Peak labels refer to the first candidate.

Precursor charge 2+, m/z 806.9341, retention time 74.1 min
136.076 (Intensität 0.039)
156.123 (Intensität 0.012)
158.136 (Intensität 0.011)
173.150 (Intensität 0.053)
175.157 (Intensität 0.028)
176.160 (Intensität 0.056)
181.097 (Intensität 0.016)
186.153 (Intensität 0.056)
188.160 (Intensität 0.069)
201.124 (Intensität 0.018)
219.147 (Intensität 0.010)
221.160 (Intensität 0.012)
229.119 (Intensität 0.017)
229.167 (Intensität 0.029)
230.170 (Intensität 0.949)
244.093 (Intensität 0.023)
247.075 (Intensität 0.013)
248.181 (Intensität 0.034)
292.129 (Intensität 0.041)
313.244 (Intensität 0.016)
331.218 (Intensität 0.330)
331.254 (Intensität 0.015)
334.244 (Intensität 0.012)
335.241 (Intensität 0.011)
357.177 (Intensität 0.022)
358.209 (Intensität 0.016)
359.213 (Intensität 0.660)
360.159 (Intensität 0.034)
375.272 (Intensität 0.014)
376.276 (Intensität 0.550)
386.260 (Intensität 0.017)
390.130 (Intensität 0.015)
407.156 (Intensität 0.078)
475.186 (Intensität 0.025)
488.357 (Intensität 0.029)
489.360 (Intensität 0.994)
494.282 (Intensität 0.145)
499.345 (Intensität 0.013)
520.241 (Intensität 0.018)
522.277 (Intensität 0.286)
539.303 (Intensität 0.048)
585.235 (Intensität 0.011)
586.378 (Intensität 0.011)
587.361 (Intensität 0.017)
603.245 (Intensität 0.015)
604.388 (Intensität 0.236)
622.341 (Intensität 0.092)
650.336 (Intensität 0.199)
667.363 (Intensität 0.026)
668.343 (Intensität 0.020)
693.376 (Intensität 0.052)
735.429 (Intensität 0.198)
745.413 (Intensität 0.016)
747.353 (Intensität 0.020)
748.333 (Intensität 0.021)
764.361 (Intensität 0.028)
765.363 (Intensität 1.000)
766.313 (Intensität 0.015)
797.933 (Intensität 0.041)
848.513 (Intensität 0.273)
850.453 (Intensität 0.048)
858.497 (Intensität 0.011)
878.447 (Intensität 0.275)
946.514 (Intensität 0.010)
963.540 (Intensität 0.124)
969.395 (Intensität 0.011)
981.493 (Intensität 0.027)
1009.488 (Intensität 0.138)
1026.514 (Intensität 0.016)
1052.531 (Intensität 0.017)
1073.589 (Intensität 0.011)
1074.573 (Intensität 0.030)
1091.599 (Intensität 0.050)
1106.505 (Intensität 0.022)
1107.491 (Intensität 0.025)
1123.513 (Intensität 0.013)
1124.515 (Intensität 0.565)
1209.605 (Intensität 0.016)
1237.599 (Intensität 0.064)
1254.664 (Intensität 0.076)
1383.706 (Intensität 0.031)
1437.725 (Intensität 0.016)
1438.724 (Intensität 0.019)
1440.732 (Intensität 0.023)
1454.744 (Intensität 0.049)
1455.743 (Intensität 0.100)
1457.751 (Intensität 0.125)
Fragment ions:
  136.08 imm. Y
  201.12 int DL-CO
  229.12 int DL
  230.17 whole tag
  244.09 int QD
  247.08 int MD
  292.13 int YQ
  331.22 a(1)
  357.18 int QDL
  359.21 b(1)
  360.16 int DLM
  376.28 y(1)
  407.16 int YQD
  475.19 int DLMD
  489.36 y(2)
  494.28 a(2)
  520.24 int YQDL
  522.28 b(2)
  586.38 y(3)-H2O
  587.36 y(3)-NH3
  604.39 y(3)
  622.34 a(3)
  650.34 b(3)
  735.43 y(4)
  747.35 b(4)-H2O
  748.33 b(4)-NH3
  765.36 b(4)
  797.93 p-H2O²⁺
  848.51 y(5)
  850.45 a(5)
  878.45 b(5)
  946.51 y(6)-NH3
  963.54 y(6)
  981.49 a(6)
  1009.49 b(6)
  1073.59 y(7)-H2O
  1074.57 y(7)-NH3
  1091.60 y(7)
  1106.51 b(7)-H2O
  1107.49 b(7)-NH3
  1124.52 b(7)
  1209.61 a(8)
  1237.60 b(8)
  1254.66 y(8)
Candidate peptides: {"[TMT6plex]-EYQDLMDIK[TMT6plex]": "99%"}
Modified residues: a TMT 6/10/11-plex tag on the N-terminus and a TMT 6/10/11-plex tag on K9; Molecular formula: C66[13C]8H119N13[15N]2O22S; Calculated monoisotopic mass: 1611.8584 Da; Mass error: -2.9 ppm; Matched intensity: 87%; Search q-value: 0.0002; From protein: Lamin Dm0 (Lam, P08928); Residues: 381-389; Taxon: Drosophila melanogaster; Order not shown by the fragments: none

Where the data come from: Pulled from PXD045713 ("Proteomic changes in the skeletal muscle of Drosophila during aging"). Sample origin: Drosophila melanogaster. The protease here was trypsin. MS2 spectra: HCD, acquired on Orbitrap Fusion.